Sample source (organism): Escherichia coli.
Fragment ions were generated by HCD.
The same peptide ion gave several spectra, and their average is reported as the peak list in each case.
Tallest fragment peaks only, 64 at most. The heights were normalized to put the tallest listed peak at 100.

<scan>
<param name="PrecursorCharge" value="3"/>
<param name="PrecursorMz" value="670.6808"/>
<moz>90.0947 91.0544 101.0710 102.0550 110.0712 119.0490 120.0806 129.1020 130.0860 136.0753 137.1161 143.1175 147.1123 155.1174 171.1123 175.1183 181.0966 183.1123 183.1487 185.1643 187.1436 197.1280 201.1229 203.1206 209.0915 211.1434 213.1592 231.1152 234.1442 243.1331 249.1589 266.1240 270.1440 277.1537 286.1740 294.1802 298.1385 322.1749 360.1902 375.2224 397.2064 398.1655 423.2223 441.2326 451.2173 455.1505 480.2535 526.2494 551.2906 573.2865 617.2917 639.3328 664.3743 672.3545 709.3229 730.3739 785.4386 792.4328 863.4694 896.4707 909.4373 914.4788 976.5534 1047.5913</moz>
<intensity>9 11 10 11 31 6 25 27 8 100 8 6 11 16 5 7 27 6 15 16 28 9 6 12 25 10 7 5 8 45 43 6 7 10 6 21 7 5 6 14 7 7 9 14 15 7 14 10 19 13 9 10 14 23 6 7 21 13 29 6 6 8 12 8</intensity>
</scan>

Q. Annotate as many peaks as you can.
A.
- 286.17: y2
- 480.25: y4
- 551.29: y5
- 664.37: y6
- 792.43: y7
- 863.47: y8
- 976.55: y9
- 1047.59: y10
- 277.15: b2
- 360.19: b3-H2O
- 249.16: a2
- 266.12: internal AGH
- 101.07: immonium Q
- 102.06: immonium E
- 110.07: immonium H
- 136.08: immonium Y

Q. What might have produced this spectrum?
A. YITIENNDALAQLAGHTR(+10) - 99%

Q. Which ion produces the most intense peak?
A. Ion immonium Y is the peak at m/z 136.0753: the immonium ion of tyrosine.

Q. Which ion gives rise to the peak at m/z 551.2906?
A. Ion y5 is the peak at m/z 551.2906: the last 5 residues (AGHTR), charge 1+.

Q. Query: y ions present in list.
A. y2, y4, y5, y6, y7, y8, y9 and y10.

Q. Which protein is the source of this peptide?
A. Fumarate and nitrate reduction regulatory protein (fnr, P0A9E5), residues 230 to 247.